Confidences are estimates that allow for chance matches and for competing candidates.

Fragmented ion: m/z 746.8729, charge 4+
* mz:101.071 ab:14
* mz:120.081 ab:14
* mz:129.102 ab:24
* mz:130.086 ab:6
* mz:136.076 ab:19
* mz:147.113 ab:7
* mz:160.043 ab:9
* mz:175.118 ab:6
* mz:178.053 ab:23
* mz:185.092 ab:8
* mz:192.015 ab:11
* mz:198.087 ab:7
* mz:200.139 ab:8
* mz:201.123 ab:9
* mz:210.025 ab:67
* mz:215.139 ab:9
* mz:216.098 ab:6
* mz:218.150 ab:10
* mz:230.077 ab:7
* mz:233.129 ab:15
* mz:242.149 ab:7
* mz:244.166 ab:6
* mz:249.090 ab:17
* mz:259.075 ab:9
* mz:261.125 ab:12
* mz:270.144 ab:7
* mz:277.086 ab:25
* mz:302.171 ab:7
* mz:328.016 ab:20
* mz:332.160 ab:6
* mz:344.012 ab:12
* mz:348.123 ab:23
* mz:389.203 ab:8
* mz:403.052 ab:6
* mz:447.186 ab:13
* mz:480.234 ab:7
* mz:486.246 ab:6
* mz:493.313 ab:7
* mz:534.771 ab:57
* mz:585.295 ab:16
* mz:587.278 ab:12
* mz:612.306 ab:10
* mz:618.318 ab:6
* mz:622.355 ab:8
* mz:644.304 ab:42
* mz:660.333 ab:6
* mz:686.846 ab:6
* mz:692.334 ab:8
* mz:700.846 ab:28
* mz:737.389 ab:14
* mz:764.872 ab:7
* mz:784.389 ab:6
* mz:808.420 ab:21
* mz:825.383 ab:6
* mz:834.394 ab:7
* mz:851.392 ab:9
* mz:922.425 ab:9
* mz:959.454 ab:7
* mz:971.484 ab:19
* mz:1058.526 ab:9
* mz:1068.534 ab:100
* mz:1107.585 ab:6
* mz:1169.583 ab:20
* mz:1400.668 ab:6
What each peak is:
m/z 1068.534: y9
m/z 534.771: y9++
m/z 644.304: b11++
m/z 700.846: b12++
m/z 277.086: b2
m/z 129.102: y1-H2O
m/z 348.123: b3
m/z 808.420: y7
m/z 1169.583: y10
m/z 971.484: y8
m/z 136.076: Y immonium
m/z 249.090: a2
m/z 585.295: y10++
m/z 233.129: int(PY-CO)
m/z 120.081: F immonium
m/z 101.071: Q immonium
m/z 737.389: y6
m/z 447.186: b4
m/z 587.278: b10++
m/z 261.125: int(PY)
m/z 218.150: y2
m/z 259.075: b2-H2O
m/z 215.139: int(LT)
m/z 201.123: y2-NH3
m/z 1058.526: b9
m/z 692.334: b12-NH3++
m/z 200.139: y2-H2O
m/z 622.355: y5
m/z 389.203: int(SSLT)
m/z 147.113: y1
m/z 959.454: b8
m/z 302.171: int(SLT)
m/z 764.872: b13++
m/z 242.149: int(LQ)
m/z 270.144: y7+++
m/z 198.087: int(QS-H2O)
m/z 230.077: int(DN)
m/z 480.234: b8++
m/z 493.313: y4
m/z 486.246: y8++
m/z 130.086: y1-NH3
m/z 332.160: int(PYA)
m/z 784.389: y14-NH3++
m/z 216.098: int(QS)
Best candidate: M[Oxidation]EAVLRENVDNLQSSLTPYADEFKAK
Conf.: almost certain
Alternatives: n/a
Mods: oxidation on M1 | Molecular formula: C129H206N34O45S | Calculated mass: 2983.4597 Da | Bonds covered: 18 of 25 | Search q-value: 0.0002 | From protein: Apolipoprotein A-IV (APOA4, M3W955) | Observed mass: 2983.462 Da

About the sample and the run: Material from Felis catus was analysed. The sample: strain: domestic short hair; material: kidney; health: AA amyloidosis with renal failure; setting: animal shelter. Cleaved with trypsin. Instrument used: Q Exactive. Fragmentation used: HCD.